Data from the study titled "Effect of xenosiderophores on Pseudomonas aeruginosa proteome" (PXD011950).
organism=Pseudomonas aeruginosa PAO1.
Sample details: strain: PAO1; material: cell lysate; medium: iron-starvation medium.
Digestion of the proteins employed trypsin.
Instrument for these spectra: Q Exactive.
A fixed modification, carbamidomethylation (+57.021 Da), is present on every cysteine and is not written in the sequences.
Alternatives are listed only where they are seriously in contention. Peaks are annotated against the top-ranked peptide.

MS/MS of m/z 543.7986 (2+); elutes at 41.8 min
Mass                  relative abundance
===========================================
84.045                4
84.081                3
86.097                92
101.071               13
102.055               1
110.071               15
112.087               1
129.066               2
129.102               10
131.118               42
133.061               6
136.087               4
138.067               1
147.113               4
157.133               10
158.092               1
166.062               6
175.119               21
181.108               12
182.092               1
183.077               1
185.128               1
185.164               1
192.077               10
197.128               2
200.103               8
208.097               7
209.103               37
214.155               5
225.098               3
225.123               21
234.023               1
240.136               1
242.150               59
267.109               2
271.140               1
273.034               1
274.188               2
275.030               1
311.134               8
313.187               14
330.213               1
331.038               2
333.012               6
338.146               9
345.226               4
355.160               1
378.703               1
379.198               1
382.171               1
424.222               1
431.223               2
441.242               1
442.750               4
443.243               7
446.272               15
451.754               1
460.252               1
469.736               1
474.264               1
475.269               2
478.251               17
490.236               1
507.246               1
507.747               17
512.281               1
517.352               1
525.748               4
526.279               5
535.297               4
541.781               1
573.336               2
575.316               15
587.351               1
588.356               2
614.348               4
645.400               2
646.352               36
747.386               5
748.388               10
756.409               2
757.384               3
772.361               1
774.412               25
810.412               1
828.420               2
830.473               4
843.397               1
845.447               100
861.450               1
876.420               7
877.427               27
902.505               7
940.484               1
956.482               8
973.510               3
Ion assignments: imm(E-18) 84.045 | imm(L/I) 86.097 | imm(Q) 101.071 | imm(E) 102.055 | imm(R-17) 112.087 | y1-17 158.092 | y1 175.119 | int(QA) 200.103 | a2 214.155 | b2-17 225.123 | b2 242.150 | int(AQA) 271.140 | y2 274.188 | b3 313.187 | y3 345.226 | y7-18^2 378.703 | y7-17^2 379.198 | b4-17 424.222 | b4 441.242 | y4 446.272 | y9-18^2 478.251 | b5 512.281 | y5 575.316 | y6 646.352 | y7-18 756.409 | y7-17 757.384 | y7 774.412 | y8-17 828.420 | y8 845.447 | y9-17 956.482 | y9 973.510
Best candidate: LQAQAETAVR (0.99)
Molecular formula: C45H79N15O16 | Error: -0.3 ppm | Backbone bonds with an ion: 9 of 9 | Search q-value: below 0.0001 | Source protein: Lipoprotein (PA4639, Q9HVF2) | Protein's organism: Pseudomonas aeruginosa | Residues whose order the peaks leave open: none
Probable co-eluting peptide: AHECLAVER (2+, m/z 542.76): b2 209.103 | b3 338.146 | y4 474.264 | y5 587.351 | y6 747.386 | y7 876.420